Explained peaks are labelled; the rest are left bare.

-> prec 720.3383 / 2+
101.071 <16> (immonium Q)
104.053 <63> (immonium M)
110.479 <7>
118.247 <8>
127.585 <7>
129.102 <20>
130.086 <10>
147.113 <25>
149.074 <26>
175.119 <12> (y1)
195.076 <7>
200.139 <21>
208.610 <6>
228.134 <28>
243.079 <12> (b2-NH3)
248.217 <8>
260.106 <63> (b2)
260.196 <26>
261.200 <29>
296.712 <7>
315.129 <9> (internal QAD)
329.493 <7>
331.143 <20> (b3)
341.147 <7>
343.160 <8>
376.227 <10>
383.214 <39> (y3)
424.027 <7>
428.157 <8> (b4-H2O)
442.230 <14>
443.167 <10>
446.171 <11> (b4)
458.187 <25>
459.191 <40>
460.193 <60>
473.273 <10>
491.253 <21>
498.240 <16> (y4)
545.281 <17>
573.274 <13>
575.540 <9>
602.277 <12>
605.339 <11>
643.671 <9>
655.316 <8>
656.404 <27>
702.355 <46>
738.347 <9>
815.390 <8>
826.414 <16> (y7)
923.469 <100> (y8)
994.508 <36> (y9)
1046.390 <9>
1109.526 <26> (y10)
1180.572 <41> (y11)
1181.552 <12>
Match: MQADAPSQLDHAR, 99%
Elemental formula: C58H94N20O21S
Monoisotopic mass: 1438.6623 Da
Intensity explained: 43%
Bond coverage: 8 of 12
Measured neutral mass: 1438.662 Da
Order not fixed by the main ion series: M1-Q2, S7-L9, H11-A12

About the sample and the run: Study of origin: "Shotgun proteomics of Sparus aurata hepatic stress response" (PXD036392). The sample material stems from Sparus aurata. Sample conditions: material: liver; trial: hypoxia; time: 48 h. The digestion used trypsin. Instrument for these spectra: Q Exactive.